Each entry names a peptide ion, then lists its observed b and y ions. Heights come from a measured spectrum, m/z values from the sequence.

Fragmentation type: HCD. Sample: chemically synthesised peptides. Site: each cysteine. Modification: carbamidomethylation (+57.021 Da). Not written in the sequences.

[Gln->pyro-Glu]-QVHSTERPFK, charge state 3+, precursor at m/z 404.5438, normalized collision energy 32
147.113 969 y1
294.181 120 y2
348.167 919 b3
389.216 330 y6++
391.234 230 y3
411.199 539 b7++
432.732 999 y7++
435.199 250 b4
459.725 410 b8++
501.262 300 y8++
533.259 310 b9++
536.246 80 b5
547.335 90 y4
665.289 110 b6
676.378 210 y5
777.425 150 y6
821.390 90 b7
864.457 220 y7

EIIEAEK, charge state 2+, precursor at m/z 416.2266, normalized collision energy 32
147.113 509 y1
243.134 420 b2
276.155 300 y2
295.163 140 y5++
347.193 879 y3
476.235 999 y4
589.319 879 y5
702.403 30 y6

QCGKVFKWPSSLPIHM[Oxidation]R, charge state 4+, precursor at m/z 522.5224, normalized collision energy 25
230.110 43 y3++
335.179 434 y5++
351.855 174 y9+++
413.882 130 y10+++
459.213 174 y3
478.753 87 y8++
505.931 43 b13+++
517.766 217 b8++
527.279 999 y9++
572.297 43 y4
600.331 130 y15+++
620.319 174 y10++
653.324 43 b11++
653.675 87 y16+++
669.350 391 y5
709.866 87 b12++

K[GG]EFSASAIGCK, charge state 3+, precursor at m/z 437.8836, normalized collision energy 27
147.113 130 y1
239.128 140 y4++
274.647 30 y5++
303.648 20 b4++
307.143 130 y2
318.163 40 y6++
364.165 999 y3
372.188 100 b2
382.682 20 b6++
477.249 849 y4
519.256 120 b3
548.286 440 y5
606.288 190 b4
635.318 390 y6
677.325 300 b5
706.355 100 y7
764.357 150 b6
793.387 50 y8
835.394 240 b7

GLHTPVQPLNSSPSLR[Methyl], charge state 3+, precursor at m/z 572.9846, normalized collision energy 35
171.113 20 b2
189.135 150 y1
243.655 60 y4++
253.640 20 b5++
302.219 20 y2
303.174 40 b6++
308.172 190 b3
367.203 100 b7++
389.251 50 y3
409.219 380 b4
415.730 140 b8++
486.303 450 y4
492.777 60 y9++
506.272 50 b5
573.336 230 y5
605.341 180 b6
606.341 40 y11++
660.367 380 y6
705.391 50 y13++
733.399 340 b7
774.410 999 y7
887.495 130 y8
943.536 20 b9
984.547 250 y9

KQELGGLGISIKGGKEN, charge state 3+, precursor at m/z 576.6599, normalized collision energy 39
133.061 592 y1
257.161 296 b2
262.103 74 y2
316.672 222 y6++
386.203 111 b3
390.198 222 y3
416.730 148 y8++
447.220 185 y4
492.280 74 b10++
499.287 111 b4
501.783 111 y10++
504.241 962 y5
558.325 37 y11++
586.835 37 y12++
613.330 481 b6
632.336 999 y6
726.414 148 b7
745.420 259 y7
783.436 592 b8
832.452 592 y8
896.520 111 b9
945.536 74 y9
983.552 74 b10
1002.558 259 y10
1229.685 74 y13

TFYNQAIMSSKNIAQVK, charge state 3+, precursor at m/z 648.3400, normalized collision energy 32
147.113 170 y1
246.181 190 y2
249.123 749 b2
374.240 100 y3
412.187 40 b3
444.269 10 y8++
445.277 260 y4
487.785 80 y9++
553.305 160 y10++
558.361 60 y5
609.847 170 y11++
645.366 350 y12++
654.288 10 b5
672.404 180 y6
709.395 230 y13++
766.417 430 y14++
800.499 60 y7
847.948 999 y15++
887.531 130 y8
921.483 70 y16++
974.563 350 y9
1105.603 549 y10
1218.688 260 y11
1289.725 160 y12

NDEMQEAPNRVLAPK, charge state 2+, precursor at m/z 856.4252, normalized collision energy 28
147.113 60 y1
230.077 110 b2
244.166 999 y2
315.203 300 y3
359.120 240 b3
428.287 50 y4
490.160 80 b4
593.251 40 b10++
611.849 30 y11++
618.219 30 b5
642.786 110 b11++
677.369 120 y12++
699.328 50 b12++
734.846 50 b13++
741.890 270 y13++
747.261 90 b6
818.299 80 b7
894.552 390 y8
965.589 280 y9
1094.632 150 y10
1185.495 40 b10
1222.690 120 y11
1284.564 70 b11
1353.731 60 y12
1397.648 300 b12
1468.685 939 b13

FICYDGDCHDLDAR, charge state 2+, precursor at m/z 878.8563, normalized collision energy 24
175.119 60 y1
246.156 350 y2
261.160 150 b2
361.183 70 y3
421.190 230 b3
474.267 80 y4
529.720 30 y9++
587.233 20 y10++
589.294 70 y5
668.765 70 y11++
699.281 110 b5
726.353 60 y6
748.780 999 y12++
805.322 100 y13++
871.329 50 b7
886.384 120 y7
1001.411 60 y8
1058.432 360 y9
1168.419 50 b9
1173.459 250 y10
1283.446 60 b10
1336.522 270 y11
1496.553 250 y12
1511.557 180 b12
1582.594 30 b13

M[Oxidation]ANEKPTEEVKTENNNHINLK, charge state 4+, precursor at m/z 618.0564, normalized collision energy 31
147.113 380 y1
219.080 333 b2
260.197 143 y2
312.695 190 y5++
333.123 143 b3
369.716 95 y6++
374.240 333 y3
442.237 143 y11+++
459.205 143 b8++
462.165 143 b4
475.260 238 y12+++
483.759 143 y8++
487.324 333 y4
523.727 95 b9++
548.281 48 y9++
598.805 666 y10++
624.383 285 y5
627.322 951 y16+++
661.634 95 b17+++
662.852 428 y11++
670.020 333 y17+++
699.329 95 b18+++
712.386 285 y12++
737.343 285 b19+++
738.426 48 y6
751.049 428 y19+++
774.728 238 y20+++
776.908 190 y13++
841.429 143 y14++
891.953 190 y15++
917.403 95 b8
940.479 999 y16++
966.512 95 y8
991.947 95 b17++
1004.527 48 y17++
1046.446 95 b9
1048.489 95 b18++
1196.602 95 y10

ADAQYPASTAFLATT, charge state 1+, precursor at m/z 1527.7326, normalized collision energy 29
187.071 60 b2
221.113 20 y2
258.108 130 b3
386.167 420 b4
549.230 999 b5
552.303 50 y5
646.283 250 b6
717.320 330 b7
804.352 260 b8
811.420 30 y8
905.400 290 b9
976.437 400 b10
979.509 999 y10
1123.505 470 b11
1142.573 200 y11
1236.589 360 b12
1307.627 230 b13
1408.674 50 b14

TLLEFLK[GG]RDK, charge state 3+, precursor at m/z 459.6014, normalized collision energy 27
147.113 10 y1
215.139 150 b2
387.235 10 y5++
418.241 10 y3
460.769 130 y6++
525.291 180 y7++
581.833 999 y8++
638.375 110 y9++
660.379 30 y4
773.463 20 y5
920.531 30 y6